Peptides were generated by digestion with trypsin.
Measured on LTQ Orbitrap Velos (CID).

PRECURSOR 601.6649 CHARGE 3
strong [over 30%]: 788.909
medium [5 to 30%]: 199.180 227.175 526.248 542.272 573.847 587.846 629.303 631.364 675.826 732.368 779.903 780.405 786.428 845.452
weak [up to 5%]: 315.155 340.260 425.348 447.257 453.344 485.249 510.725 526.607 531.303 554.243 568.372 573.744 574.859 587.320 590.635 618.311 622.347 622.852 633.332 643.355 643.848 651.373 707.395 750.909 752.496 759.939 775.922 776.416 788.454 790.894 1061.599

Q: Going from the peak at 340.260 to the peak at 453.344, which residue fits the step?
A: The gap comes to 113.084. The residue that fits is leucine or isoleucine (L/I), residue mass 113.084.

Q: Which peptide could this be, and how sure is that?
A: IILLDALGHDLSGYFR
Posterior probability: 99%

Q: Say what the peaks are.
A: y_3 (485.249) | y_4 (542.272) | y_5 (629.303) | y_5^2 (315.155) | y_9^2 (526.248) | y_11^2 (618.311) | y_12^2 (675.826) | y_13^2 (732.368) | y_14^2 (788.909) | y_15^2 (845.452) | b_2 (227.175) | b_3 (340.260) | b_4 (453.344) | b_5 (568.372) | b_7 (752.496) | b_10 (1061.599) | b_10^2 (531.303) | b_11^2 (587.846) | b_12^2 (631.364) | y_14-18^2 (779.903) | a_2 (199.180) | a_4 (425.348) | y_14-18^2 13C (780.405)

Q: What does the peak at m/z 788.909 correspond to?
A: m/z 788.909 is identified as y_14^2, representing the last 14 residues (LLDALGHDLSGYFR), charge 2+.

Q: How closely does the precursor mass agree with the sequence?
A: The error is +0.1 ppm relative to the theoretical m/z of 601.6648.